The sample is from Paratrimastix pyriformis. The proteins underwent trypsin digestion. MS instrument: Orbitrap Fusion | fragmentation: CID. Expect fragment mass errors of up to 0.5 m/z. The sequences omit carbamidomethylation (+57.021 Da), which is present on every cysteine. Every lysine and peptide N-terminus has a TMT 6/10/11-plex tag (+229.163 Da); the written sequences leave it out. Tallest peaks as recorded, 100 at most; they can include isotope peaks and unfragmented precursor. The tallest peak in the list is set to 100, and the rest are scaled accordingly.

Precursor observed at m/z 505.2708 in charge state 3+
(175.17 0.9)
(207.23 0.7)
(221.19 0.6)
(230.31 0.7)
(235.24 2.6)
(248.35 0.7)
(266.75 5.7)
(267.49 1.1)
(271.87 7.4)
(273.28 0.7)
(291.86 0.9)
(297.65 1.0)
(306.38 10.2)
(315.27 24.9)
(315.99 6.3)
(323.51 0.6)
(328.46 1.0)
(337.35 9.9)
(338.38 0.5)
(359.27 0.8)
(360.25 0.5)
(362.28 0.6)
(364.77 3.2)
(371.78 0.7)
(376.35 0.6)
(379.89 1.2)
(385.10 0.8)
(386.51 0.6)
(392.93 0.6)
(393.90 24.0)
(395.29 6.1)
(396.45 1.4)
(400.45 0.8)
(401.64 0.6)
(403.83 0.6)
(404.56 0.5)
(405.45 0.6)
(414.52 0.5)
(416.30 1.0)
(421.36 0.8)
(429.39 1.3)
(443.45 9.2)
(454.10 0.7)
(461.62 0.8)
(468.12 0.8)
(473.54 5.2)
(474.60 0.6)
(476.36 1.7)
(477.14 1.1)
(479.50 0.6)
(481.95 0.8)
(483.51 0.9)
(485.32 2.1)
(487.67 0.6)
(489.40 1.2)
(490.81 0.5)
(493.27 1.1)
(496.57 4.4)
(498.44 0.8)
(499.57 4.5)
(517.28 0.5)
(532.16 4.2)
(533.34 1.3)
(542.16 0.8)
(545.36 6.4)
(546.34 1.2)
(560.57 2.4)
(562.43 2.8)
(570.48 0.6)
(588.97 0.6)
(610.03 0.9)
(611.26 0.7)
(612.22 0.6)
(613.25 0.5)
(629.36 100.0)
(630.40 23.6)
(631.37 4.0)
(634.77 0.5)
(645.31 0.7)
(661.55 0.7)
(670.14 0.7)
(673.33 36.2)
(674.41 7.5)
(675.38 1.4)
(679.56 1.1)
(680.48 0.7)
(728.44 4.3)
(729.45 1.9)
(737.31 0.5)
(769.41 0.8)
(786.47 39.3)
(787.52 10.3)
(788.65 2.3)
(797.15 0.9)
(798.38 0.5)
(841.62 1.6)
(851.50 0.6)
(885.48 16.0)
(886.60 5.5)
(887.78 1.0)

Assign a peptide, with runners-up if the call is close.
EGEQLVPHGYR
Conf.: 99%

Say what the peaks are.
- y4++, 266.75
- y5-H2O++, 306.38
- y5++, 315.27
- b4++, 337.35
- y6++, 364.77
- b5++, 393.90
- y3, 395.29
- y3 iso1, 396.45
- b6++, 443.45
- y8++, 485.32
- y4, 532.16
- y4 iso1, 533.34
- b3, 545.36
- b3 iso1, 546.34
- b8++, 560.57
- y5, 629.36
- y5 iso1, 630.40
- b4, 673.33
- b4 iso1, 674.41
- y6, 728.44
- y6 iso1, 729.45
- b5, 786.47
- b5 iso1, 787.52
- b6, 885.48
- b6 iso1, 886.60

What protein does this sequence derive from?
Eukaryotic translation initiation factor 3 subunit D (PAPYR_12532, A0ABQ8U1R2), residues 342 to 352.

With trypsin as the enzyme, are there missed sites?
The peptide contains none.

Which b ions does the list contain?
b3, b4, b5, b6 and b8.

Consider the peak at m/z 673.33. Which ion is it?
The peak at m/z 673.33 belongs to b4, i.e. the first 4 residues (EGEQ), charge 1+.